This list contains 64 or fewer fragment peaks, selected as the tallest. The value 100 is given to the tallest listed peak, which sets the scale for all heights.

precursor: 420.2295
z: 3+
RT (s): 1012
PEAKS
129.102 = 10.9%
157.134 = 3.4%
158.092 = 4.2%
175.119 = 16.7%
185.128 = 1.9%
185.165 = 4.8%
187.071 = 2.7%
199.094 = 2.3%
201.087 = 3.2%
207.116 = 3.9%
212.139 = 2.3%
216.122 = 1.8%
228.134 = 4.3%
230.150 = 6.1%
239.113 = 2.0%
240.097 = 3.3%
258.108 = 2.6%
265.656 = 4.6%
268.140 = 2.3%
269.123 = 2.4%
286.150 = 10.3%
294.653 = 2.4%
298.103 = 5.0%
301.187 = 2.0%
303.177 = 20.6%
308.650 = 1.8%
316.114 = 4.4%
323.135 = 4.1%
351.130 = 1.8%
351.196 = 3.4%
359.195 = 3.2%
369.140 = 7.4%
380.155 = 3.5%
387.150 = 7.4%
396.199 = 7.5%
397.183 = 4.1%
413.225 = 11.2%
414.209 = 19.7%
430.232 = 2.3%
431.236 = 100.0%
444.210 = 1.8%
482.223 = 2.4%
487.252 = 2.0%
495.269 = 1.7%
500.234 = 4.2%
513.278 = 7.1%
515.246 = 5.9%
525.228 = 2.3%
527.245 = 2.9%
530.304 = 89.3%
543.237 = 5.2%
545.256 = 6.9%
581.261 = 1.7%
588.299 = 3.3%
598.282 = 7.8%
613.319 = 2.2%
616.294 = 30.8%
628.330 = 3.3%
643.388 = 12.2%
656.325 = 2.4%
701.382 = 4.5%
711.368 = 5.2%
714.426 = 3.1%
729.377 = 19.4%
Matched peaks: 175.12 (y1), 303.18 (y2), 431.24 (y3), 216.12 (y3 2+), 530.30 (y4), 265.66 (y4 2+), 643.39 (y5), 714.43 (y6), 230.15 (b2), 359.20 (b3), 545.26 (b5), 616.29 (b6), 308.65 (b6 2+), 729.38 (b7), 158.09 (y1-NH3), 286.15 (y2-NH3), 413.23 (y3-H2O), 414.21 (y3-NH3), 513.28 (y4-NH3), 212.14 (b2-H2O), 527.25 (b5-H2O), 598.28 (b6-H2O), 711.37 (b7-H2O), 588.30 (a6), 701.38 (a7), 157.13 (internal AL-CO), 185.13 (internal AL), 187.07 (internal EG), 201.09 (internal EA), 228.13 (internal VQ), 240.10 (internal GEA-H2O), 258.11 (internal GEA), 298.10 (internal EGE-H2O), 316.11 (internal EGE), 387.15 (internal EGEA), 444.21 (internal KEGE)
Likeliest peptide: TKEGEALVQQR
Certainty: secure
Modifications: none | Mass error: -0.8 ppm | Matched intensity: 81% | Residues whose order the peaks leave open: T1-K2, G4-E5

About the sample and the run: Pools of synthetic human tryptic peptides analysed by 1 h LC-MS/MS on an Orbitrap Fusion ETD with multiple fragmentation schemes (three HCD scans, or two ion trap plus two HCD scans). Conditions of this sample: run type: standard. Ions fragmented via HCD. Origin: chemical peptide synthesis.